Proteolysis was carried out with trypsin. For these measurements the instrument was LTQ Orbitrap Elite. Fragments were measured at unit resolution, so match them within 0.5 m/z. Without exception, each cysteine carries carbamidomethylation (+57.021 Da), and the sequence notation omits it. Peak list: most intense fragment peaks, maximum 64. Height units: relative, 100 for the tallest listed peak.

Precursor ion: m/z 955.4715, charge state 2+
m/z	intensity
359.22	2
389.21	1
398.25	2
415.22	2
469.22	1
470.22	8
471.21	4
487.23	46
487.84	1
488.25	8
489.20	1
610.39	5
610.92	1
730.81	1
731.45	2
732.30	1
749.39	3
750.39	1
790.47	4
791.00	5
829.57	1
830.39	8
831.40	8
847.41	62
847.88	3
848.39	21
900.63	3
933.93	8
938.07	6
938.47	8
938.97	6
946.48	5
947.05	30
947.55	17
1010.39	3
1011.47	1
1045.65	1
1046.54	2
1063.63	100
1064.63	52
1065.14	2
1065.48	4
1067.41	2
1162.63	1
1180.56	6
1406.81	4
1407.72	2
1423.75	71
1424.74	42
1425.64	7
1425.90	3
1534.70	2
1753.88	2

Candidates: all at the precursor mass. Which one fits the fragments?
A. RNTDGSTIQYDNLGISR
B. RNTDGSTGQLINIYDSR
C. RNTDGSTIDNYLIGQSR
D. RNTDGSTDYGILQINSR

D - RNTDGSTDYGILQINSR.

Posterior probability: 0.99
Peak annotations: 359.22 = y3-NH3, 469.22 = b4-H2O, 470.22 = b4-NH3, 487.23 = b4, 830.39 = b8-NH3, 847.41 = b8, 900.63 = y8, 946.48 = precursor-H2O 2+, 1010.39 = b9, 1011.47 = b9 iso1, 1045.65 = y9-H2O, 1063.63 = y9, 1064.63 = y9 iso1, 1067.41 = b10, 1180.56 = b11, 1406.81 = y13-NH3, 1407.72 = y13-NH3 iso1, 1423.75 = y13, 1424.74 = y13 iso1, 1534.70 = b14, 1753.88 = y16